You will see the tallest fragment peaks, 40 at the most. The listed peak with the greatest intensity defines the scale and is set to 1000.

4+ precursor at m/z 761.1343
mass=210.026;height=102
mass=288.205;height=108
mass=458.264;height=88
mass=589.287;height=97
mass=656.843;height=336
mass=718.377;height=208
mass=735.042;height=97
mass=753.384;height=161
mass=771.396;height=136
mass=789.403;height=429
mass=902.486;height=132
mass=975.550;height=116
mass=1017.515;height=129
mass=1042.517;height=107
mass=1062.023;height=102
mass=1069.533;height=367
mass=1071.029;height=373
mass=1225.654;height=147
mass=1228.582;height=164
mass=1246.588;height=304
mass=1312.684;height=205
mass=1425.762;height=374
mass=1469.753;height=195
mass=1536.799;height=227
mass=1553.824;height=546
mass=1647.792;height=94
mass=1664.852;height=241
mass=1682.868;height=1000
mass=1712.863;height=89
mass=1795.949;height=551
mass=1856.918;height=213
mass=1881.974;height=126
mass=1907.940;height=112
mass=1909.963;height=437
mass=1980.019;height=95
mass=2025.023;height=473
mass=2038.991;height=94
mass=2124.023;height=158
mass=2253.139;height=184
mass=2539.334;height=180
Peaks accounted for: y2 +LR (288.21); y8 (975.55); y10 +SY (1225.65); y11 +S (1312.68); y11²⁺ (656.84); y12 +I (1425.76); y13 +Q (1553.82); y14 +E (1682.87); y15 +I (1795.95); y17 +N[Deamidated]N (2025.02); y19 +ID (2253.14); b4 (458.26); b7 +TTE (789.40); b8 +I (902.49); b9 +D (1017.52); b11 +N[Deamidated]N (1246.59); y13-NH3 (1536.80); y14-H2O (1664.85); y18-NH3²⁺ (1062.02); b7-H2O (771.40); b11-H2O (1228.58)
Leading candidate: SKELTTEIDN[Deamidated]NIEQISSYKSEITELR
Posterior probability: 55%
Next best: SKELTTEIDNN[Deamidated]IEQISSYKSEITELR (45%)
The fragments leave the site open.
Protein match: Keratin, type I cytoskeletal 10 (KRT10, P13645) | Protein's organism: Homo sapiens | Observed mass: 3040.508 Da

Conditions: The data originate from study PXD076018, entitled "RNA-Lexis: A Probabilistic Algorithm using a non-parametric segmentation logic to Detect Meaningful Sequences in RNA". Species: Homo sapiens. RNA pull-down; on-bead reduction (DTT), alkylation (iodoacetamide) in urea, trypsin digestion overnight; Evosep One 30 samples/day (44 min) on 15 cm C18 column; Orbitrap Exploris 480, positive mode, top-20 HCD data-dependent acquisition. The proteins were cleaved with trypsin. Instrument | Orbitrap Exploris 480. The software merged each recognised isotope cluster into one peak at charge 1.